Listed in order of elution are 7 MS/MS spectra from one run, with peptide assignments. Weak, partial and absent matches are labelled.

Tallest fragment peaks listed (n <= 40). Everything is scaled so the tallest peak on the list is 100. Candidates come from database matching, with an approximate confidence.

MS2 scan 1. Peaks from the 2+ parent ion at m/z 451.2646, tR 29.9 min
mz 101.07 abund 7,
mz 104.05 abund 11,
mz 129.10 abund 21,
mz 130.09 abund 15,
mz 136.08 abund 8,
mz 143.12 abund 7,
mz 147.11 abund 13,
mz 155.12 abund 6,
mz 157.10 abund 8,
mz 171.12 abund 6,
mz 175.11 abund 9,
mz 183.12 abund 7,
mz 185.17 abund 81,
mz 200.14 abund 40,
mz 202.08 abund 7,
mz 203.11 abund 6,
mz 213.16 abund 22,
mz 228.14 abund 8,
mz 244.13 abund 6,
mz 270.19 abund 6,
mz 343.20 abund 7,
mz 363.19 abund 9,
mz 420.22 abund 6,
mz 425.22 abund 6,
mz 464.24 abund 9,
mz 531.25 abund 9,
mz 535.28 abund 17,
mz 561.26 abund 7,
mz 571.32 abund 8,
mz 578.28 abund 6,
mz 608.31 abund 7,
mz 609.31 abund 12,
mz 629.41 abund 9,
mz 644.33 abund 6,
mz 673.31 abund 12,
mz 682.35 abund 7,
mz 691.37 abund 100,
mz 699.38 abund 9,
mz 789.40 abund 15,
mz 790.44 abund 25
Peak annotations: 130.09 (y1-NH3); 147.11 (y1); 202.08 (b2); 425.22 (b5-H2O); 629.41 (y6)
Potential peptides:
1. NSAAVQLAK (very likely, 90%)

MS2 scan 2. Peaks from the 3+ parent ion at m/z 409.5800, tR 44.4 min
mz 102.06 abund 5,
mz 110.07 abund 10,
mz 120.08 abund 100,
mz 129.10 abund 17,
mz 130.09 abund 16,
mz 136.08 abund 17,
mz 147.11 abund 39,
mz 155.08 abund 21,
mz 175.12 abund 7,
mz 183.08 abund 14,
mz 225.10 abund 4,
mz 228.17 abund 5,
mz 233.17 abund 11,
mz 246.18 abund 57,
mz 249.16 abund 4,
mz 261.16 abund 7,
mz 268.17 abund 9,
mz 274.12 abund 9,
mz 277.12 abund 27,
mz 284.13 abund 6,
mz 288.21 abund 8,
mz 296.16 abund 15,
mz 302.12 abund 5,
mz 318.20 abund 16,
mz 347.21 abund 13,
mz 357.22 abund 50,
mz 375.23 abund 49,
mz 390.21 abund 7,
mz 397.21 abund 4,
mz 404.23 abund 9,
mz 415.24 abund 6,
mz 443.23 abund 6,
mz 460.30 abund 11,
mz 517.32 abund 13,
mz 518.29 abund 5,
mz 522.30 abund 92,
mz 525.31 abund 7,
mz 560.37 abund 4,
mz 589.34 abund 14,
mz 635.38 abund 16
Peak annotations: 102.06 (imm. E); 175.12 (y1); 347.21 (y3); 518.29 (b10-NH3 2+); 525.31 (b5); 589.34 (y5)
Potential peptides:
1. KLPDAIEIATR (very likely, 90%)

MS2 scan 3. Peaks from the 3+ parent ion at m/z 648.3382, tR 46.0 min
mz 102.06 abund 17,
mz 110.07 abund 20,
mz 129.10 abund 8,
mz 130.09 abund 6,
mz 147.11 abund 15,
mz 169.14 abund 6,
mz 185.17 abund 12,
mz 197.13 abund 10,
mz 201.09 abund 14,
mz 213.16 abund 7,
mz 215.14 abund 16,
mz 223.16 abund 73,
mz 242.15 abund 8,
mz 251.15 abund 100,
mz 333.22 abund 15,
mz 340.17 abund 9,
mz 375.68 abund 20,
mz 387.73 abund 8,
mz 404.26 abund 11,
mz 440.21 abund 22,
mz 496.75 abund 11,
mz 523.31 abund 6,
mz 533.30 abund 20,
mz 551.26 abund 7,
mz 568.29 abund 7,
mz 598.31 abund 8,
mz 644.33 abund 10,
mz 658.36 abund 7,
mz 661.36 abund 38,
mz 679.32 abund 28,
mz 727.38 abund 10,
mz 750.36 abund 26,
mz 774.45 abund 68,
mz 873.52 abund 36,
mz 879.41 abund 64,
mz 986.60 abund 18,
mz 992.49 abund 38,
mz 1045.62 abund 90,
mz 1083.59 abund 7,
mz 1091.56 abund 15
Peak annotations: 102.06 (a1); 110.07 (imm. H); 129.10 (y1-H2O); 130.09 (y1-NH3); 147.11 (y1); 215.14 (a2); 440.21 (b4-H2O); 727.38 (y7); 1083.59 (y11)
Potential peptides:
1. ELTNDSTVTAAIGSHIADK (toss-up, 60%)
2. none of these (toss-up, 40%)

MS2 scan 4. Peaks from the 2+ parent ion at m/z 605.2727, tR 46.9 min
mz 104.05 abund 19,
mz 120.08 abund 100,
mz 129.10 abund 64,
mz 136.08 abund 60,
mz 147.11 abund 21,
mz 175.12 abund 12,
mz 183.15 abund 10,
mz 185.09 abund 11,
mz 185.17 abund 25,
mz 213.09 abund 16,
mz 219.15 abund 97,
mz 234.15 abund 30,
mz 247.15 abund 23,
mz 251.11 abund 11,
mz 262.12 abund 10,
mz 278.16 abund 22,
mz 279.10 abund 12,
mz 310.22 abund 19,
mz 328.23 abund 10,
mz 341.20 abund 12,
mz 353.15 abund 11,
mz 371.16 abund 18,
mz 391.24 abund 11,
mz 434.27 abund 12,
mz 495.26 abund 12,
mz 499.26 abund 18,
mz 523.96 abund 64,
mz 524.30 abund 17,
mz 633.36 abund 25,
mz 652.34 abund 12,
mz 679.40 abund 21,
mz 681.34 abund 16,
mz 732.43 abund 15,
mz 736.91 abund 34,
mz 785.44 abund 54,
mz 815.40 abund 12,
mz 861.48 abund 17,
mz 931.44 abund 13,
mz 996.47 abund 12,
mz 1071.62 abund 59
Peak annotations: 120.08 (imm. F); 129.10 (y1-H2O); 136.08 (imm. Y); 147.11 (y1); 234.15 (y2); 251.11 (a2); 262.12 (internal-GGF); 279.10 (b2); 495.26 (y5); 681.34 (y6); 931.44 (y8)
Potential peptides:
1. YDSYWGGFSK (near certain, 99%)
Likely interfering peptide: VFPDGTKPIEVAQSISK/3 at m/z 606.01, with 247.15 (b2); 434.27 (y4); 633.36 (y6); 732.43 (y7); 861.48 (y8); 1071.62 (y10)

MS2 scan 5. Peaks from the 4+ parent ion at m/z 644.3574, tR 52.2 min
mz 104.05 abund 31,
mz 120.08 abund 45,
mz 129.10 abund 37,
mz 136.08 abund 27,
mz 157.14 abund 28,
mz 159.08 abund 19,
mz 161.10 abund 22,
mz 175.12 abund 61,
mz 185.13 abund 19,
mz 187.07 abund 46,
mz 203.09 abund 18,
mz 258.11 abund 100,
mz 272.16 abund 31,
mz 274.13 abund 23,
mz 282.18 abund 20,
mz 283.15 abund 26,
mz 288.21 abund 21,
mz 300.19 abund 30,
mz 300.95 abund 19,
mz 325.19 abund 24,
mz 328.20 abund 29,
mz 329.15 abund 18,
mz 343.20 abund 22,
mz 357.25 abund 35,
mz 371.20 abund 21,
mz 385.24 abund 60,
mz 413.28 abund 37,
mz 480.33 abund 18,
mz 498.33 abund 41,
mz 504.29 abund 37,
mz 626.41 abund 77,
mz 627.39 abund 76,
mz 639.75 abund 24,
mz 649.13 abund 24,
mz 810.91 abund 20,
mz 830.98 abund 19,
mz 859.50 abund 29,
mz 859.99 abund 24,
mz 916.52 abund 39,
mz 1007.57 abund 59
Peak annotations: 104.05 (imm. M); 129.10 (y1-H2O); 159.08 (a2); 187.07 (b2); 258.11 (b3); 272.16 (internal-ASI); 274.13 (internal-AAM); 343.20 (a4); 371.20 (b4); 504.29 (y9 2+); 830.98 (y15 2+); 859.50 (y16 2+); 916.52 (y17 2+); 1007.57 (y9)
Potential peptides:
1. ADAIAAMVNGPVTEKVPASILQNHK (very likely, 90%)

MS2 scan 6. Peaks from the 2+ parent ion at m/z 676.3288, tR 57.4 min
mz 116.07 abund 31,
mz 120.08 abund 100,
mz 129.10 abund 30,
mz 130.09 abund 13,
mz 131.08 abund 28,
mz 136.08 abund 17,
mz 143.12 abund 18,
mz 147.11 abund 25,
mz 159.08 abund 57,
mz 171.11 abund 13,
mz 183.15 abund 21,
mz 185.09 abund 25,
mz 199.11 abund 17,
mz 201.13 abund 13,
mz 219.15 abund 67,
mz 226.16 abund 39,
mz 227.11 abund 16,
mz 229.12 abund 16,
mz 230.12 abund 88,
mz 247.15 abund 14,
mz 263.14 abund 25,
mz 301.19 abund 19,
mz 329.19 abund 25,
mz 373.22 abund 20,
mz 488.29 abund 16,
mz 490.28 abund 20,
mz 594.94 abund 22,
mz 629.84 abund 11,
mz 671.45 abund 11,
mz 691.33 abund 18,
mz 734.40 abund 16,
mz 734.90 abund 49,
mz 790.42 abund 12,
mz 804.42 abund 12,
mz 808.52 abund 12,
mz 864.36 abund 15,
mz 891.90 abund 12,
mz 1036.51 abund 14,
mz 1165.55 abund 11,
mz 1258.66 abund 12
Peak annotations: 116.07 (y1); 120.08 (imm. F); 185.09 (a2); 263.14 (y2); 373.22 (y3-H2O); 488.29 (y4); 864.36 (b7)
Potential peptides:
1. DPNFDQFPKFP (very likely, 85%)
2. none of these (long shot, 15%)

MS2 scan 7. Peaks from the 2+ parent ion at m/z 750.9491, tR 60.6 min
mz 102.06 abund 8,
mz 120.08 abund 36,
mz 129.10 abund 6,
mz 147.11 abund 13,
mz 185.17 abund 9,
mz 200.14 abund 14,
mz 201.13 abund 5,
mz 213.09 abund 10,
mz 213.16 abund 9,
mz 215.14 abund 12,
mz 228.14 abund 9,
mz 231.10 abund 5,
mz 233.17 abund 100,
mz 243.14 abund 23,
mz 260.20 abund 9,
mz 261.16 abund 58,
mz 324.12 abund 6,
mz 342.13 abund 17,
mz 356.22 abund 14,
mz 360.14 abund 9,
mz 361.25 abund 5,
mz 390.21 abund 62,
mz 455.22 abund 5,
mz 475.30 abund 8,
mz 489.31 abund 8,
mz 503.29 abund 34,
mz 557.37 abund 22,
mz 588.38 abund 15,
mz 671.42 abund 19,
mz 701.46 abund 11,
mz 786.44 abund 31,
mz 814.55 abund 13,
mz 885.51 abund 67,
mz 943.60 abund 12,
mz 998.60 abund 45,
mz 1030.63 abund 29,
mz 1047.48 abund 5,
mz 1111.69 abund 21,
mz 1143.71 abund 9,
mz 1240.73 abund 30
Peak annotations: 102.06 (imm. E); 120.08 (imm. F); 129.10 (y1-H2O); 147.11 (y1); 185.17 (internal-IV-CO); 201.13 (internal-SL); 213.16 (internal-IV); 215.14 (internal-IE-CO); 233.17 (a2); 243.14 (internal-IE); 260.20 (y2); 261.16 (b2); 356.22 (internal-IEL); 390.21 (b3); 475.30 (a4); 503.29 (b4); 557.37 (y5); 671.42 (y6); 786.44 (y7); 885.51 (y8); 998.60 (y9); 1111.69 (y10); 1240.73 (y11)
Potential peptides:
1. FIELIVDNPSLLK (near certain, 99%)

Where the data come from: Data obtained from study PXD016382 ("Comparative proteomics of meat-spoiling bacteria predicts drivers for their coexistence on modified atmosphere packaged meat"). Experimental condition: material: bacterial cells; medium: meat simulation medium; time: exponential growth phase. Protein digestion was performed with trypsin. Setup: Q Exactive HF-X, HCD.